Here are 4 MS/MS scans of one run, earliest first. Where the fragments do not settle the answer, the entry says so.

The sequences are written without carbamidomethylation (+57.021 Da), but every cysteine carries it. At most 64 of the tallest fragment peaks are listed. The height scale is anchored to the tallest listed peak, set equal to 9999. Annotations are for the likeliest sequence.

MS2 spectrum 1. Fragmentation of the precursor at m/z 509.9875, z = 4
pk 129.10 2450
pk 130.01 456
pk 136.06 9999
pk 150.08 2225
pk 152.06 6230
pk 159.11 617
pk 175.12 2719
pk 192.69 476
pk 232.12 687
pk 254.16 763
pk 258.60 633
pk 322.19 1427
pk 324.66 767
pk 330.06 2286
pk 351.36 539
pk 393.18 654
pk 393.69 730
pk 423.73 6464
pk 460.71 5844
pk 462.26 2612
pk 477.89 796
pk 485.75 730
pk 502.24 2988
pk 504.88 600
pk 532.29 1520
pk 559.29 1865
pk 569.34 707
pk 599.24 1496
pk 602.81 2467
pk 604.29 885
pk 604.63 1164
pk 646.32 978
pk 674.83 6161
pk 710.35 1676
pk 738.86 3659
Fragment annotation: 175.12 (y1), 532.29 (y4), 423.73 (y7^2), 559.29 (y10^2), 602.81 (y11^2), 646.32 (y12^2), 674.83 (y13^2), 710.35 (y14^2), 738.86 (y15^2), 232.12 (b4-H3PO4^2), 324.66 (b7-H3PO4^2)
Leading candidate: KS(ph)QHGAGSSVGDASRPPYR
Estimated probability: 0.99
Runners-up: none in contention
Elemental formula: C81H130N29O31P; Theoretical neutral mass: 2035.9225 Da; Precursor neutral mass: 2035.921 Da

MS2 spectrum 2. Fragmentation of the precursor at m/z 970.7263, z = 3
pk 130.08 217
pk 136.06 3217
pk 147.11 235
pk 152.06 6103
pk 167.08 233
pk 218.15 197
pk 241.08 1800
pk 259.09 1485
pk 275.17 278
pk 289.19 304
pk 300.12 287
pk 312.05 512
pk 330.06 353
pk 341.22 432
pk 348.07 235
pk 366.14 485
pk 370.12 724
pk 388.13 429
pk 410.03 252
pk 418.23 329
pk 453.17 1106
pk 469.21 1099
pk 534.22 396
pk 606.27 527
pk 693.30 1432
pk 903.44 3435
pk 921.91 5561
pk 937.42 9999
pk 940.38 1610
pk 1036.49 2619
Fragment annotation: 147.11 (y1), 275.17 (y2), 606.27 (y5), 693.30 (y6), 937.42 (y8), 469.21 (y8^2), 1036.49 (y9), 300.12 (b5^2), 130.08 (y1-NH3), 388.13 (EEE internal), 534.22 (PFSSD internal)
Leading candidate: RSS(ph)TSGDTEEEEEEEVVPFSSDEQK
Estimated probability: 0.20
Runners-up: RS(ph)STSGDTEEEEEEEVVPFSSDEQK 0.20; RSSTS(ph)GDTEEEEEEEVVPFSSDEQK 0.20; RSSTSGDT(ph)EEEEEEEVVPFSSDEQK 0.15
The peaks do not settle the modification site.
Precursor neutral mass: 2909.157 Da

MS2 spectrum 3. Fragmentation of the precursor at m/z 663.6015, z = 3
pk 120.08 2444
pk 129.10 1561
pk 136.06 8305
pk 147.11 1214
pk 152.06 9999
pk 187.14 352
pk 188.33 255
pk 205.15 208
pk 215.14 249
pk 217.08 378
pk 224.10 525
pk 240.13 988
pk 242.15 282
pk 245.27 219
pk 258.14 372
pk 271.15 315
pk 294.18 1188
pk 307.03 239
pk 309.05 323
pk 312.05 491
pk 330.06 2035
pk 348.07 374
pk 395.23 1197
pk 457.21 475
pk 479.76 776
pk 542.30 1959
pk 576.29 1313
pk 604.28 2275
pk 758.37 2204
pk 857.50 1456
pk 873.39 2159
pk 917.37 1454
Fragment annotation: 147.11 (y1), 294.18 (y2), 395.23 (y3), 542.30 (y4), 758.37 (y6), 873.39 (y7), 271.15 (b3), 457.21 (b5), 604.28 (b6), 129.10 (y1-H2O), 917.37 (b9-H3PO4), 576.29 (a6), 120.08 (imm F)
Leading candidate: GGREGFES(ph)DTDSEFTFK
Estimated probability: 0.95
Runners-up: none in contention
Elemental formula: C82H118N21O35P; Theoretical neutral mass: 1987.7837 Da; Precursor neutral mass: 1987.783 Da

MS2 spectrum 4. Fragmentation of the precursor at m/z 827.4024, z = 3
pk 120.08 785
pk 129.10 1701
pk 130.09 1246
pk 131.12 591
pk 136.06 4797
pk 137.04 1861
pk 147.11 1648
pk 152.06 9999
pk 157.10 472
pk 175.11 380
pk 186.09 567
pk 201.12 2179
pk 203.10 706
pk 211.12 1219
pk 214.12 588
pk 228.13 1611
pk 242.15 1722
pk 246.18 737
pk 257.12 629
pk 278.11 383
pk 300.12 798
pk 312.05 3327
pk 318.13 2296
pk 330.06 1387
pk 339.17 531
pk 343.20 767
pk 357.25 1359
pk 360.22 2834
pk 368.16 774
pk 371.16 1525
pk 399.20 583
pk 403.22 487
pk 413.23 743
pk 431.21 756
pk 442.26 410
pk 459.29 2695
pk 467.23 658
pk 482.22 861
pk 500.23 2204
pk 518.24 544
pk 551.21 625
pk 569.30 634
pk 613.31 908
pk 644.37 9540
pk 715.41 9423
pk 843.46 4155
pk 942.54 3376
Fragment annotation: 147.11 (y1), 246.18 (y2), 360.22 (y3), 459.29 (y4), 644.37 (y6), 715.41 (y7), 843.46 (y8), 942.54 (y9), 203.10 (b2), 318.13 (b3), 431.21 (b4), 518.24 (b5), 129.10 (y1-H2O), 130.09 (y1-NH3), 343.20 (y3-NH3), 442.26 (y4-NH3), 300.12 (b3-H2O), 500.23 (b5-H2O), 175.11 (a2), 403.22 (a4), 186.09 (GQ internal), 201.12 (LS internal), 214.12 (VN internal), 228.13 (VQ internal), 242.15 (IQ internal), 257.12 (QAG internal), 371.16 (PSAD internal), 399.20 (GQVN internal)
Leading candidate: TTDLSIQS(ph)PSADLEVQAGQVNVK
Estimated probability: 0.80
Runners-up: TTDLSIQSPS(ph)ADLEVQAGQVNVK 0.15
The peaks do not settle the modification site.
Precursor neutral mass: 2479.185 Da

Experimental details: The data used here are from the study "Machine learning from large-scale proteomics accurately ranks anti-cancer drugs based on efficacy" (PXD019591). The specimen is from Homo sapiens. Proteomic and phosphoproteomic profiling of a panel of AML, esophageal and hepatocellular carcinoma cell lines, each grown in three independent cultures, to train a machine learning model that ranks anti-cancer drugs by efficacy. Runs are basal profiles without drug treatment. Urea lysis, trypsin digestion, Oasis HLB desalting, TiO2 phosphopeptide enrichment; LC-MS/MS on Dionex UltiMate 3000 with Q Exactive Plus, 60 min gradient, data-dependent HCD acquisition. The sample: material: cancer cell line. Proteins were subjected to digestion with trypsin. Instrument of acquisition: Q Exactive Plus.